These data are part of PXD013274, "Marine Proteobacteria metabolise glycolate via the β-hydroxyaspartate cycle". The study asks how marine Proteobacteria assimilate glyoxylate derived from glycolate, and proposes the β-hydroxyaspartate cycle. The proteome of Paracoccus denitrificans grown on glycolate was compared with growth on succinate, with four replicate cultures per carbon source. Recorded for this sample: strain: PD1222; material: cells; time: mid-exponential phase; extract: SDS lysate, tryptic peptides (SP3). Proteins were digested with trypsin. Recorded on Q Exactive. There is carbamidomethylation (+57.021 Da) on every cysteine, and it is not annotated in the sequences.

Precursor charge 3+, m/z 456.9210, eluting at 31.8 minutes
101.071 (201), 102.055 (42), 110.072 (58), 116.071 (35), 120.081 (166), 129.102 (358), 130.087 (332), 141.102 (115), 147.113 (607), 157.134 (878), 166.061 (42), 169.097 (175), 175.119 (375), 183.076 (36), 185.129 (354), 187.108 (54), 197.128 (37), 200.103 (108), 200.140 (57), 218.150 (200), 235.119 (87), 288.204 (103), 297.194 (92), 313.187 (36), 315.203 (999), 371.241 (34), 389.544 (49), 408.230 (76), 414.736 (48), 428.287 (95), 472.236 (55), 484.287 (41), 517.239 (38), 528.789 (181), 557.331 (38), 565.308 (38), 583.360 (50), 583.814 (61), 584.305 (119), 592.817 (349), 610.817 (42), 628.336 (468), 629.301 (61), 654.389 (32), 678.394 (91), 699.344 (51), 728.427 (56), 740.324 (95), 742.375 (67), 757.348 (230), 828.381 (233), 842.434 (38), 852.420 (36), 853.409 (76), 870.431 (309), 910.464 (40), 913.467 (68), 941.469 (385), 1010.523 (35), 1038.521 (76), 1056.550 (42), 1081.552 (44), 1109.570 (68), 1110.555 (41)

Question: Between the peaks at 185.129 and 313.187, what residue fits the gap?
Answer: Difference 128.058, in line with glutamine (Q) (residue mass 128.059).

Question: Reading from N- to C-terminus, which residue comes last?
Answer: Lysine, i.e. K.

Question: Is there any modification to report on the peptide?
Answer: No, there is none to report.

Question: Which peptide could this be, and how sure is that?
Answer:
1. LAQIDRDEIPAK (almost certain, 99%)

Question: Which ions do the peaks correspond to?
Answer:
y1	147.11
y2	218.15
y3	315.20
y4	428.29
y5	557.33
y7++	414.74
y9++	528.79
y10++	592.82
y11++	628.34
b2	185.13
b3	313.19
b8	941.47
y1-H2O	129.10
y1-NH3	130.09
y2-H2O	200.14
y3-H2O	297.19
y10-H2O++	583.81
y10-NH3++	584.31
a2	157.13
int PA-CO	141.10
int PA	169.10
int AQ	200.10
immonium Q	101.07
immonium E	102.06

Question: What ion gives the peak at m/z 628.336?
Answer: Assignment for m/z 628.336: y11++, i.e. the last 11 residues (AQIDRDEIPAK), charge 2+.

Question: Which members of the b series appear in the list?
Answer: b2, b3 and b8.

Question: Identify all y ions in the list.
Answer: y1, y2, y3, y4, y5, y7, y9, y10 and y11.

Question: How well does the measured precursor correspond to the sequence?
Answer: That is an error of +0.2 ppm, since the calculated m/z is 456.9209.